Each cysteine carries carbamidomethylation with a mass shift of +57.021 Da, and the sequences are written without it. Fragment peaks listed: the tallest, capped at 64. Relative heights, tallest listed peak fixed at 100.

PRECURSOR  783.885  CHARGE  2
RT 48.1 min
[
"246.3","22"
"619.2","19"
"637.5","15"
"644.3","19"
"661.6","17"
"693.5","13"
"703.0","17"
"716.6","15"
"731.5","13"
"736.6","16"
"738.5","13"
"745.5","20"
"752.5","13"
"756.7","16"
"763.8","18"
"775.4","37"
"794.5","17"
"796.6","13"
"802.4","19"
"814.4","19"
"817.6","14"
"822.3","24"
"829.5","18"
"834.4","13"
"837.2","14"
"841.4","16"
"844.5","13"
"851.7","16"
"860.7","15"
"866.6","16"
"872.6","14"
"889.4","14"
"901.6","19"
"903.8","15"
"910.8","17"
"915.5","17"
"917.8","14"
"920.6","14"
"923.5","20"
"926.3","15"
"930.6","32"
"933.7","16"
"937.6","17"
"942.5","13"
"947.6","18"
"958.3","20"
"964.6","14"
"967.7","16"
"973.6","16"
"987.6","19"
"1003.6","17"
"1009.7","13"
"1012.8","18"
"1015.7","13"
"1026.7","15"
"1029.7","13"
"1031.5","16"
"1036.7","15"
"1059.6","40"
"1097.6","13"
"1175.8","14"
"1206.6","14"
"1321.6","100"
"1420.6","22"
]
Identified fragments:
y2 +VK	246.3
y5 +EFD	637.5
y7 +GQ	822.3
y8 +T	923.5
y9 +L	1036.7
b5	644.3
b6 +T	745.5
b7 +G	802.4
b8 +Q	930.6
b9 +E	1059.6
b10 +F	1206.6
b11 +D	1321.6
b12 +V	1420.6
Leading candidate: CRDVLTGQEFDVK (firm, 99%)
Modified residues: only the fixed ones; Formula: C66H107N19O23S; Theoretical neutral mass: 1565.7508 Da; Matched intensity: 31%; Species: Pogona vitticeps; Precursor neutral mass: 1565.755 Da

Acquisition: The sample is from Pogona vitticeps. The sample was digested using trypsin. Instrument for these spectra: Orbitrap Fusion Lumos. Fragment tolerance: 0.5 m/z.